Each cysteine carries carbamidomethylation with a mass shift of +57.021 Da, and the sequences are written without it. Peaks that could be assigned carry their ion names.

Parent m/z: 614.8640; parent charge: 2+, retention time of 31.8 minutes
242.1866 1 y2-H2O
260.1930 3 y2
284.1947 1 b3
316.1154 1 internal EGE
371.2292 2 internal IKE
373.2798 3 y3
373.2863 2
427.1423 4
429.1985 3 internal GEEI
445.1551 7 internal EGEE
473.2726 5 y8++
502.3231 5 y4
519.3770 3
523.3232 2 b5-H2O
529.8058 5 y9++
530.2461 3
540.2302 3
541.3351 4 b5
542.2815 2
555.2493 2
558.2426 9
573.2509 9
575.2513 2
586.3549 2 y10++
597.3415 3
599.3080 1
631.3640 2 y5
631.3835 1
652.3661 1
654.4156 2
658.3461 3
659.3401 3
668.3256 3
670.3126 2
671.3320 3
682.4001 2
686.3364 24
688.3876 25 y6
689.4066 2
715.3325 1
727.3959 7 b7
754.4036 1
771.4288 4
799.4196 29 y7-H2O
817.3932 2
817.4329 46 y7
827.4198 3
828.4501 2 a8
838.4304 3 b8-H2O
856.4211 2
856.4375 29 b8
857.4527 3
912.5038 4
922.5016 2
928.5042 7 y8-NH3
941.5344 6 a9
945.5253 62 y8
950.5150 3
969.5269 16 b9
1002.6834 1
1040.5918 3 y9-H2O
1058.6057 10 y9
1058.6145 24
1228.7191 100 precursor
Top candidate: GIIKEGEEIIK, 99%
Modified residues: none
Mass error: +4.9 ppm
Share of listed intensity explained: 74%
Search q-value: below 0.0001
Protein's organism: Chryseobacterium nematophagum
Precursor neutral mass: 1227.713 Da

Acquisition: The biological material was derived from Chryseobacterium nematophagum. Sample conditions: material: culture supernatant (secreted proteins); time: overnight culture; extract: TCA precipitation. The digestion used trypsin. The data come from timsTOF HT.